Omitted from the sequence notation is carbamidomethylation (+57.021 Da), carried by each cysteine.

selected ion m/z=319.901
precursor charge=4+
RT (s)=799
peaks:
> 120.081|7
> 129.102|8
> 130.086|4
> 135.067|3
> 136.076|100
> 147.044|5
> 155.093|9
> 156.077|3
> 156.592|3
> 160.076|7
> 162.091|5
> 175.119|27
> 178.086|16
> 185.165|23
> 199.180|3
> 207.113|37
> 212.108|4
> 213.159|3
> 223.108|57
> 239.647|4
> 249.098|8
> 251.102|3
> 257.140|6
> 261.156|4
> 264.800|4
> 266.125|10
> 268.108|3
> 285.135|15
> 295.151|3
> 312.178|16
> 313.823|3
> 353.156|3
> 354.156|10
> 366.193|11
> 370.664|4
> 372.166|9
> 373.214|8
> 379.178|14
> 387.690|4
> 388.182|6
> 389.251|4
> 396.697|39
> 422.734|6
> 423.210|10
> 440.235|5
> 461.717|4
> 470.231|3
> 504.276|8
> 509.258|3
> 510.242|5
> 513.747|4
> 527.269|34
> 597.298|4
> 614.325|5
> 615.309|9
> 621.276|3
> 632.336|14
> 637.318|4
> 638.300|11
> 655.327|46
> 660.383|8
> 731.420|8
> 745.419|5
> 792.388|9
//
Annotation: 120.081 immonium F, 136.076 immonium Y, 156.592 y2++, 175.119 y1, 212.108 y3-NH3++, 223.108 a2, 251.102 b2, 257.140 int(FH-CO), 264.800 y6+++, 266.125 int(HQ), 285.135 int(FH), 295.151 y2-NH3, 312.178 y2, 313.823 y7+++, 353.156 int(HQS), 354.156 int(SFH-H2O), 372.166 int(SFH), 387.690 y6-H2O++, 388.182 y6-NH3++, 396.697 y6++, 423.210 y3-NH3, 440.235 y3, 461.717 y7-NH3++, 470.231 y7++, 509.258 y4-H2O, 510.242 y4-NH3, 513.747 y8++, 527.269 y4, 637.318 y5-H2O, 638.300 y5-NH3, 655.327 y5, 792.388 y6
Rank 1: SYSFHQSQHR (99%)
Modified residues: none
Formula: C55H77N19O17
Backbone bonds with an ion: 8 of 9
Taxon: Homo sapiens
Observed mass: 1275.575 Da
Residues whose order the peaks leave open: S1-Y2

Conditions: Sample origin: Homo sapiens. The sample: clinical group: histologically normal; time: fetal; material: ovary; extract: basic reversed-phase peptide fractionation; method: basic reversed-phase fractionation, LTQ Orbitrap Elite; fraction: 15. Enzymatic digestion was performed using trypsin. The experiment used HCD for fragmentation.